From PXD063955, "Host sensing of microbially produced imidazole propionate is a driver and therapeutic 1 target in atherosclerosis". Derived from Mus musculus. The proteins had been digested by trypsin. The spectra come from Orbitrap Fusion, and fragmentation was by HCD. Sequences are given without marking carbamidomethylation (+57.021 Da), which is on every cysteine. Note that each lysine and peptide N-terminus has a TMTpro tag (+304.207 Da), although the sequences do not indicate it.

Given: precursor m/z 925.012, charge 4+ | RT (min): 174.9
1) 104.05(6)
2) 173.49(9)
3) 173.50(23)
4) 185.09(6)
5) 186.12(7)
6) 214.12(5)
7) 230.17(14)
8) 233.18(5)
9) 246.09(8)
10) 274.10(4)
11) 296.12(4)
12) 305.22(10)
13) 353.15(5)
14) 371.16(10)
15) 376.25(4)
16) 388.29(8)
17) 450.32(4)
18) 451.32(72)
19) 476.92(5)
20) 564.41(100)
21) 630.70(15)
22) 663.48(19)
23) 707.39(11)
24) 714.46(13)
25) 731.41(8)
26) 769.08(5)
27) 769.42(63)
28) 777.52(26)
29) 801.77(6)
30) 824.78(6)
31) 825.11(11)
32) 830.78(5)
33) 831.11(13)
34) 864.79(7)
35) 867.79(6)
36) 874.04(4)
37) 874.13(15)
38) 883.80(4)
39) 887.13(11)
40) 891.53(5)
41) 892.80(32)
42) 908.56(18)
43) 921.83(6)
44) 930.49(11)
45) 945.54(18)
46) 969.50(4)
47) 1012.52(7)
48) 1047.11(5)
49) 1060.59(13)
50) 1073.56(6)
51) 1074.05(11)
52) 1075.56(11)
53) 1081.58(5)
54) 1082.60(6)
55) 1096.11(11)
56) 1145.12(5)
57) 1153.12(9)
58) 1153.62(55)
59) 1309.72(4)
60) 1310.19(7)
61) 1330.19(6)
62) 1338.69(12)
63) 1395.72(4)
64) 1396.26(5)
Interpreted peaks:
451.32: y1 +K
564.41: y2 +L
663.48: y3 +V
777.52: y4 +N
908.56: y5 +M
714.46: b4^2+
945.54: b8^2+
630.70: b8^3+
1060.59: b10^2+ +TE
707.39: b10^3+
1096.11: b11^2+ +A
1153.62: b12^2+ +D
769.42: b12^3+
801.77: b13^3+ +P
830.78: b14^3+ +S
1310.19: b15^2+ +E
1338.69: b16^2+ +G
892.80: b16^3+
930.49: b17^3+ +L
891.53: y5-NH3
1145.12: b12-NH3^2+
1330.19: b16-NH3^2+
185.09: int(PS)
186.12: int(NV-CO)
214.12: int(NV)
246.09: int(MN)
274.10: int(SEG)
371.16: int(ADPS)
104.05: imm M
305.22: cleaved tag
831.11: b14^3+ 13C
Rank 1: EKEKPSYDTEADPSEGLMNVLK (confidence 0.99)
PTMs: only the fixed ones
Bonds covered: 14 of 21
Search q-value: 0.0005
Protein: Calcyclin-binding protein (Cacybp, Q9CXW3)
Precursor neutral mass: 3696.019 Da